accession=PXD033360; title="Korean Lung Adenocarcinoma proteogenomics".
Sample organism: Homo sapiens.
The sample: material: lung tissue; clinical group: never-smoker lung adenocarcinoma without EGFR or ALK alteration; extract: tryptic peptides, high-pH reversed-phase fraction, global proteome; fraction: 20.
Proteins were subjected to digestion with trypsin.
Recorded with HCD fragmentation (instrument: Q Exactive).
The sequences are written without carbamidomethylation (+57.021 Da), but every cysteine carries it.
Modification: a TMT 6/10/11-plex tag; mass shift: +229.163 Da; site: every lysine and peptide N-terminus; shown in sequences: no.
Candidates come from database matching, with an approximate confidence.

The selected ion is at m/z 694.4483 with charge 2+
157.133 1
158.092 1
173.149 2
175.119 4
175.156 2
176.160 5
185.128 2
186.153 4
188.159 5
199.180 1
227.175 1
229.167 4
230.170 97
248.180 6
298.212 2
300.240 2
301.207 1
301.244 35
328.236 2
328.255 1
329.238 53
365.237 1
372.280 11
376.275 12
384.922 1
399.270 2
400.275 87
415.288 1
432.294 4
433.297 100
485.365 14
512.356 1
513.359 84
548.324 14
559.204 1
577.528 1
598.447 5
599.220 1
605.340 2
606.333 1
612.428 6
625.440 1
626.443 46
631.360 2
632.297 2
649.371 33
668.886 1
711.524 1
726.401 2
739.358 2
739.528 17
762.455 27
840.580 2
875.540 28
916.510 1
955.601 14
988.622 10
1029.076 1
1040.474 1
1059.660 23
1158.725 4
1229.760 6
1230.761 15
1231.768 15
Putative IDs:
- VAIIITDGK	99%
Monoisotopic mass: 1386.8852 Da | Explained intensity: 86% | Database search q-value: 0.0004 | Source protein: Collagen alpha-1(XII) chain (COL12A1, Q99715) | Position in protein: 244-252 | Neutral mass: 1386.882 Da | Order not fixed by the main ion series: none
Fragment ions:
- y1, 376.275
- y2, 433.297
- y3, 548.324
- y4, 649.371
- y5, 762.455
- y6, 875.540
- y7, 988.622
- y8, 1059.660
- b1, 329.238
- b2, 400.275
- b3, 513.359
- b4, 626.443
- b5, 739.528
- b6, 840.580
- b7, 955.601
- y2-18, 415.288
- y4-18, 631.360
- a1, 301.244
- a2, 372.280
- a3, 485.365
- a4, 598.447
- internal AI-28, 157.133
- internal AI, 185.128
- internal II-28, 199.180
- internal II, 227.175
- internal AII, 298.212
- intact tag, 230.170